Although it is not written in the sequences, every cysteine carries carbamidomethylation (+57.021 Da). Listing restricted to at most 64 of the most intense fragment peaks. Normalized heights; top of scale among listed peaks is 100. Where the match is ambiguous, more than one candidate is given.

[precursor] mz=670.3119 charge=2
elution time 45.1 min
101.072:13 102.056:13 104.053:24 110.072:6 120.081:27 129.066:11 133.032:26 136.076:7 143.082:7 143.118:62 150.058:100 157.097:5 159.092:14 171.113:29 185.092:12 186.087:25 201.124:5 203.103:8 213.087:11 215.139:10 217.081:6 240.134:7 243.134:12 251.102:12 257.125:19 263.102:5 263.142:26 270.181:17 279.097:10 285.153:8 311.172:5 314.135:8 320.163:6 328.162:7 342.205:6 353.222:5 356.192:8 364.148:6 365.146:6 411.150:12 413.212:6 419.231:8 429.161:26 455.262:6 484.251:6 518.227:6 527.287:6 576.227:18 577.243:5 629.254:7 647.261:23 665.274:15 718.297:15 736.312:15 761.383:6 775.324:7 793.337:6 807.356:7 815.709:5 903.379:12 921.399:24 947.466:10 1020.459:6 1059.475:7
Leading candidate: ETTDFAAGQVGIM
Confidence: confident, 99%
Also possible: n/a
Modifications: none | Elemental formula: C57H90N14O21S | Error: -2.5 ppm | Share of listed intensity explained: 74% | Bonds covered: 7 of 12 | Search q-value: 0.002 | Measured neutral mass: 1338.609 Da | Cleavage: one end was not made by the enzyme
Fragment assignments:
- y1, 150.058
- y2, 263.142
- y3, 320.163
- y4, 419.231
- b6, 665.274
- b7, 736.312
- b8, 793.337
- b9, 921.399
- b10, 1020.459
- b2-H2O, 213.087
- b3-H2O, 314.135
- b4-H2O, 429.161
- b5-H2O, 576.227
- b6-H2O, 647.261
- b7-H2O, 718.297
- b8-H2O, 775.324
- b9-H2O, 903.379
- b11-H2O, 1059.475
- a1, 102.056
- a2, 203.103
- AG internal, 129.066
- AA internal, 143.082
- GI-CO internal, 143.118
- VG internal, 157.097
- GI internal, 171.113
- GQ internal, 186.087
- TD internal, 217.081
- AGQ internal, 257.125
- DF internal, 263.102
- VGI internal, 270.181
- GQV internal, 285.153
- AAGQ internal, 328.162
- AGQV internal, 356.192
- TDF internal, 364.148
- imm(Q), 101.072
- imm(M), 104.053
- imm(F), 120.081

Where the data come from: The proteins had been digested by trypsin. The instrument in this experiment was Q Exactive HF; ions were fragmented by HCD.